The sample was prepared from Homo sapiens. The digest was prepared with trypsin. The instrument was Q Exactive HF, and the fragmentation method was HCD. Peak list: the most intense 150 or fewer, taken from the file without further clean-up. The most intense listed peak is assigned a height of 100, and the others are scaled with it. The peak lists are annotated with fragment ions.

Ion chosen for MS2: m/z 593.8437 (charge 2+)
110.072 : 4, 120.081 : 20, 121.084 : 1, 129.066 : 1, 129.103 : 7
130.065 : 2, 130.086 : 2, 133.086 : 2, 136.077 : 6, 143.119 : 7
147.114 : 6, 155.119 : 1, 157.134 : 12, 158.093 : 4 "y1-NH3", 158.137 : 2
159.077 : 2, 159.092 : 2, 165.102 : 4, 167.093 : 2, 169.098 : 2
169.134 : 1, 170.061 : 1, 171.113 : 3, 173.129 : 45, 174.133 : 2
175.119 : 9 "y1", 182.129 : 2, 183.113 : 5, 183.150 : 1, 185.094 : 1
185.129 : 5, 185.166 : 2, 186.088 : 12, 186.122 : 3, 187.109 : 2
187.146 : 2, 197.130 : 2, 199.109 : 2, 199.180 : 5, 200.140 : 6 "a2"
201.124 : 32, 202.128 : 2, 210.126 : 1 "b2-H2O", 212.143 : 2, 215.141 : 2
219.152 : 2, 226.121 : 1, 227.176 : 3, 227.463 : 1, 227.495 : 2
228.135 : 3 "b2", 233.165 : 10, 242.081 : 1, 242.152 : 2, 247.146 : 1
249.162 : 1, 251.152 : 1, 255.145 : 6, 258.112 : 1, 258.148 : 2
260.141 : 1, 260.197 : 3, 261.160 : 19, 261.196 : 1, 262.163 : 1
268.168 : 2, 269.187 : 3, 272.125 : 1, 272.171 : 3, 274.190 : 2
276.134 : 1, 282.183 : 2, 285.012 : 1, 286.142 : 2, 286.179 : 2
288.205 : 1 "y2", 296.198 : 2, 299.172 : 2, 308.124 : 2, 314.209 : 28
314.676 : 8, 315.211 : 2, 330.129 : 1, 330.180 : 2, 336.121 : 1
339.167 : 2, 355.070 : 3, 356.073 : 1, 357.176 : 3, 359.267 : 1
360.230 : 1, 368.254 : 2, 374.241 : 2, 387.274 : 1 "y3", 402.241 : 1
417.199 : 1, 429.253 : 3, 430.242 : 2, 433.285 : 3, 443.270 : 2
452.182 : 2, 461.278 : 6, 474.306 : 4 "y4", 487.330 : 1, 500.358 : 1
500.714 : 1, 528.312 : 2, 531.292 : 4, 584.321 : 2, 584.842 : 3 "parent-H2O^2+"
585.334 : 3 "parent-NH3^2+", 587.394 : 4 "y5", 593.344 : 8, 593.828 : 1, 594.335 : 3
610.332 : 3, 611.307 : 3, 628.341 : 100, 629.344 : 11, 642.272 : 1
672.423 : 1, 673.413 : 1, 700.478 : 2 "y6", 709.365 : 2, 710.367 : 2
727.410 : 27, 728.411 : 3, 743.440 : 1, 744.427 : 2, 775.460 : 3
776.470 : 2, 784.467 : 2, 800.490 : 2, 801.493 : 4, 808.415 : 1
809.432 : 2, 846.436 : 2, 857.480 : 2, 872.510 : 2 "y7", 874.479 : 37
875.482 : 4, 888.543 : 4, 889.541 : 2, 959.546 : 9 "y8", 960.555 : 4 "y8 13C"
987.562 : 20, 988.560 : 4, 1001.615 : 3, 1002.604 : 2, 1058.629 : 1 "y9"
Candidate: QVSD(+57.02)LISVLR (very low)
Neutral mass: 1185.673 Da